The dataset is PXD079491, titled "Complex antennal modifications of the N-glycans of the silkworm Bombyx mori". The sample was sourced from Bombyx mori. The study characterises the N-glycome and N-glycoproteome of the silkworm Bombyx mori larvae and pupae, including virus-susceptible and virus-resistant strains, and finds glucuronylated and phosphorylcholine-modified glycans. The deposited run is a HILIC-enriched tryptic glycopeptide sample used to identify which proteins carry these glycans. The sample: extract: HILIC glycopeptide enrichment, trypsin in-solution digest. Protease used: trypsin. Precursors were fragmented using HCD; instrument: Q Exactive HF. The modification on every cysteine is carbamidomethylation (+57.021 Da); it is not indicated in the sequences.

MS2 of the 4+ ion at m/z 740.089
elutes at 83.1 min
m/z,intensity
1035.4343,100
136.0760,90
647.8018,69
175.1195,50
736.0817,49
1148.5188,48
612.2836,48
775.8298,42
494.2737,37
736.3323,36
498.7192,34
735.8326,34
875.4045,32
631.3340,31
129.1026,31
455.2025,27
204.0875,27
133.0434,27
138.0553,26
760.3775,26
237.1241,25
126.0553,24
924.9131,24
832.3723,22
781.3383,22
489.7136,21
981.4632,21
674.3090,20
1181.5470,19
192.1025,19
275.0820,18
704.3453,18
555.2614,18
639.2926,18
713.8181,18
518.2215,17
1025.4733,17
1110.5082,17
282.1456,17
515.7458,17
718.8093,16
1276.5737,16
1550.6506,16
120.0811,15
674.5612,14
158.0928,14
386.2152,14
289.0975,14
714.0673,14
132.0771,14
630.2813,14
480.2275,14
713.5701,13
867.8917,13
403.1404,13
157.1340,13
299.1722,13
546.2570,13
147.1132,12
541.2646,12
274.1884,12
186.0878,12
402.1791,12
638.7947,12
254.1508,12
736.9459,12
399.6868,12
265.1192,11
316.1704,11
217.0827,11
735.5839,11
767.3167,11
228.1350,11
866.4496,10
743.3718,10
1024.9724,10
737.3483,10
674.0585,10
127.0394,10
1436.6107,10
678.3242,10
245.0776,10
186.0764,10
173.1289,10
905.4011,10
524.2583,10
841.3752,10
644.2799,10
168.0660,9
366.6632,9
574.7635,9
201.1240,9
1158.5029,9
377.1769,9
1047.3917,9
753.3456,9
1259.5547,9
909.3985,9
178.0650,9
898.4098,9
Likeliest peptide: YTHNQHQSLNAINCQICDEHGYVR
Assignment confidence: 99%
Calculated monoisotopic mass: 2956.3093 Da; Share of listed intensity explained: 74%; Organism: Bombyx mori; Measured neutral mass: 2956.327 Da; Order not shown by the fragments: Y1-T2, N4-Q5, G21-Y22
Labelled peaks: {"C(cam) immonium": 133.04, "Y immonium": 136.08, "y1-NH3": 158.09, "internal-SL-CO": 173.13, "y1": 175.12, "internal-NA": 186.09, "internal-SL": 201.12, "internal-DE-CO": 217.08, "internal-LN": 228.14, "a2": 237.12, "internal-DE": 245.08, "b2": 265.12, "y2": 274.19, "internal-NC": 275.08, "internal-CQ": 289.10, "internal-LNA": 299.17, "y5++": 316.17, "b3": 402.18, "internal-NCQ": 403.14, "b7++": 455.20, "b8-H2O++": 489.71, "y4": 494.27, "b8++": 498.72, "y8++": 518.22, "b9-H2O++": 546.26, "b9++": 555.26, "y9++": 574.76, "b10++": 612.28, "y10-NH3++": 630.28, "y5": 631.33, "y10++": 638.79, "b11-NH3++": 639.29, "b5": 644.28, "b11++": 647.80, "y22++++": 674.06, "y22++++ iso1": 674.31, "y22++++ iso2": 674.56, "b12++": 704.35, "y11++": 718.81, "p-H2O++++": 735.58, "p-NH3++++": 735.83, "p-NH3++++ iso1": 736.08, "p-NH3++++ iso2": 736.33, "a6": 753.35, "y6": 760.38, "y12-NH3++": 767.32, "y12++": 775.83, "b6": 781.34, "y13++": 832.37, "b14++": 841.38, "y14++": 867.89, "y7": 875.40, "y22+++": 898.41, "b7": 909.40, "y15++": 924.91, "y16++": 981.46, "y17++": 1024.97, "y17++ iso1": 1025.47, "y8": 1035.43, "y9": 1148.52, "y10-NH3": 1259.55, "y10": 1276.57, "y11": 1436.61, "y12": 1550.65}